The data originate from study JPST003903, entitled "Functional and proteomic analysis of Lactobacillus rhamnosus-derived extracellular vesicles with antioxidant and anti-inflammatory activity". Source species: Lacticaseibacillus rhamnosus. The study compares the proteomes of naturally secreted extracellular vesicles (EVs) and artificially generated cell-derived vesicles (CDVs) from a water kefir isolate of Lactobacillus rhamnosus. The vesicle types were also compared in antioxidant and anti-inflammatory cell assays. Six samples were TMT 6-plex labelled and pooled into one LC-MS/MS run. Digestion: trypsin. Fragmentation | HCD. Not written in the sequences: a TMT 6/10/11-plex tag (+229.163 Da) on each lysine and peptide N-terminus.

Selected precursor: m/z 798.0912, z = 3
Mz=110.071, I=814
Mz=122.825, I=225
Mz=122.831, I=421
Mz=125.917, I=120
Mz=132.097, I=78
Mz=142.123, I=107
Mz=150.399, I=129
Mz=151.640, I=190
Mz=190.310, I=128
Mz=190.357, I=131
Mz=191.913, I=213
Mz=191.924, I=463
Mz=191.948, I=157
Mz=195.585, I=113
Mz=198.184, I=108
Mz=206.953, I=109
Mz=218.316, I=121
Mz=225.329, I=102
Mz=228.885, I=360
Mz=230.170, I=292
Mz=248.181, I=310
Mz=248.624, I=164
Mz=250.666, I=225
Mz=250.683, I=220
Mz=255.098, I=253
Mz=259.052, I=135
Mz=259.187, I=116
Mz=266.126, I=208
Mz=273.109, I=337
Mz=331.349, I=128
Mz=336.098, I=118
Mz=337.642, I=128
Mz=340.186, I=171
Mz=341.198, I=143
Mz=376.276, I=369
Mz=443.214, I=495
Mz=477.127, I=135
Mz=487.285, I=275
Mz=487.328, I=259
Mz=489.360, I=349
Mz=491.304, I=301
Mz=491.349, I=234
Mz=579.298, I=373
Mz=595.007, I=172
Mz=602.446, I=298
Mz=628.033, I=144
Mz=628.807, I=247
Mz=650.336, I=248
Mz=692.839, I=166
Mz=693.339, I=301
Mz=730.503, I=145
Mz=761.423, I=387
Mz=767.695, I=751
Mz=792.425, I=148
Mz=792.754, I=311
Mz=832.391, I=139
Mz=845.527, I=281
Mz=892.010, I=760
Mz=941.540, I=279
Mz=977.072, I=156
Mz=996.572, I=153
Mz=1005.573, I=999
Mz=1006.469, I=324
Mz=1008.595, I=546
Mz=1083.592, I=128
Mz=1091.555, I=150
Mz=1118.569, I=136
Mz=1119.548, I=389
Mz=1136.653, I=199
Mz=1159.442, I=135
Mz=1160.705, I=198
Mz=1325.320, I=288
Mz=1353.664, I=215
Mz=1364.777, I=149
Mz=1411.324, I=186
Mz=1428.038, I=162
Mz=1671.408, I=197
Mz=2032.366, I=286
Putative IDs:
- FSDAPDGSIHQYDQILK (0.99)
Elemental formula: C102[13C]8H168N24[15N]2O33
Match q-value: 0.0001
Neutral mass: 2391.252 Da
Marked peaks: 110.071: imm(H) | 230.170: intact tag | 376.276: y1+ | 489.360: y2+ | 579.298: b3+ | 602.446: y3+ | 628.807: b10++ | 650.336: b4+ | 692.839: b11++ | 730.503: y4+ | 845.527: y5+ | 1006.469: b8+ | 1008.595: y6+ | 1091.555: a9+ | 1119.548: b9+ | 1136.653: y7+